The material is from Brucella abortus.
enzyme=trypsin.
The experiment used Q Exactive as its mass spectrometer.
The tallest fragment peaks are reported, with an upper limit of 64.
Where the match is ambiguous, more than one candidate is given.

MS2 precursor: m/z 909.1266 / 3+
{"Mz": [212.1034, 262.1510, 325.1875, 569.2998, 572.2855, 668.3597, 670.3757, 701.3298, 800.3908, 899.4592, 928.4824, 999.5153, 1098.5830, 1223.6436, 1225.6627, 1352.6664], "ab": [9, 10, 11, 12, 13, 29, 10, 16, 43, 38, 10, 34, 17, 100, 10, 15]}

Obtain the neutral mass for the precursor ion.
Multiplying (m/z − 1.00728) by 3 gives a neutral mass of 2724.358 Da.

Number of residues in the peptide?
Length: 24 residues.

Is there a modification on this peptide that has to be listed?
Yes, the peptide has oxidation on M13.

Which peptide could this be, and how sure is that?
VPGLSDVPYAVQM[Oxidation]EPNLVVEFYSR
Est. probability: 0.99

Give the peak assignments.
* 212.1034 = PN internal
* 262.1510 = y2
* 325.1875 = PNL internal
* 569.2998 = b6
* 572.2855 = y4
* 668.3597 = b7
* 701.3298 = y5
* 800.3908 = y6
* 899.4592 = y7
* 928.4824 = b9
* 999.5153 = b10
* 1098.5830 = b11
* 1223.6436 = y10
* 1352.6664 = y11

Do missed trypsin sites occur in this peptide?
The peptide contains none.

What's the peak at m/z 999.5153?
The peak at m/z 999.5153 is b10: the first 10 residues (VPGLSDVPYA), charge 1+.